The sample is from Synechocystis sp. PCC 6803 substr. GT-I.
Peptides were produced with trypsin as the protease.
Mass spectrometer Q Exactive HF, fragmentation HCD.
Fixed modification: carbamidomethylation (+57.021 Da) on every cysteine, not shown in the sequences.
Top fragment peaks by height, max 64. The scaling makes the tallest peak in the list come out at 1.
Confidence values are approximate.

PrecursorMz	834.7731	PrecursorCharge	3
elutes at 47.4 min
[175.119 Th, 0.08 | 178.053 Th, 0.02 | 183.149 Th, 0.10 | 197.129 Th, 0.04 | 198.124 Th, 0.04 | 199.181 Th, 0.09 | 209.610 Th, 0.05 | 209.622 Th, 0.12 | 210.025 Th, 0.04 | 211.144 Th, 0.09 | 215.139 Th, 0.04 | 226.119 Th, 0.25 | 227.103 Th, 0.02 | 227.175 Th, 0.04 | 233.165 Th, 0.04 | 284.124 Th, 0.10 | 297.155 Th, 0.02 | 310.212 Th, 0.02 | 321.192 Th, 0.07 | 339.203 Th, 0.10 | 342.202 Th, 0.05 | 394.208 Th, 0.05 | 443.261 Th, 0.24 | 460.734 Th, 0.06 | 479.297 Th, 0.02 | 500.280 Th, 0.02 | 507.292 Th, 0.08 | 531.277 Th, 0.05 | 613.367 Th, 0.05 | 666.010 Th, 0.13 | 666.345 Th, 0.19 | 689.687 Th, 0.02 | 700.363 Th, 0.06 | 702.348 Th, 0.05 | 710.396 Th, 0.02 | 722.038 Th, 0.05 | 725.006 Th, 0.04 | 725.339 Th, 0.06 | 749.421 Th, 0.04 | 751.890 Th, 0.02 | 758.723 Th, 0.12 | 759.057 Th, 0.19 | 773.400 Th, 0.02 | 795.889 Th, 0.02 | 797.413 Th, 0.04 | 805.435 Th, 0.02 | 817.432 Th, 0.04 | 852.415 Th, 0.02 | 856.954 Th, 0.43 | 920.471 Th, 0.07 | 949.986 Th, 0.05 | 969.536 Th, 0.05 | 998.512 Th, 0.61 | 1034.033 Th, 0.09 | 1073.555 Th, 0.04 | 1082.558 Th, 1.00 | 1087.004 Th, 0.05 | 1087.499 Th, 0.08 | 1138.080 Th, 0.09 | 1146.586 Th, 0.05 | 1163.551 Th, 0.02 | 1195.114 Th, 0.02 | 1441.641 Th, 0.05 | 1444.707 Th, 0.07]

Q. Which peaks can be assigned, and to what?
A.
175.119 y1 +R
805.435 y6
460.734 y7(2+) +D
702.348 y12(2+)
751.890 y13(2+) +V
856.954 y15(2+) +PL
949.986 y17(2+) +GE
998.512 y18(2+) +P
1034.033 y19(2+) +A
1082.558 y20(2+) +P
722.038 y20(3+)
1146.586 y21(2+) +Q
1195.114 y22(2+) +P
211.144 b2 +LP
339.203 b3 +Q
507.292 b5 +PA
500.280 y4-H2O
1073.555 y20-H2O(2+)
1138.080 y21-NH3(2+)
321.192 b3-H2O
183.149 a2
479.297 a5
197.129 int TI-H2O
198.124 int PQ-CO
215.139 int TI
226.119 int PQ
227.103 int EP
284.124 int PGE
297.155 int QPA
310.212 int PLV
394.208 int PQPA

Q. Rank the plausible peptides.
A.
  LPQPAPGEPLVSPLADDRMETIR (99%)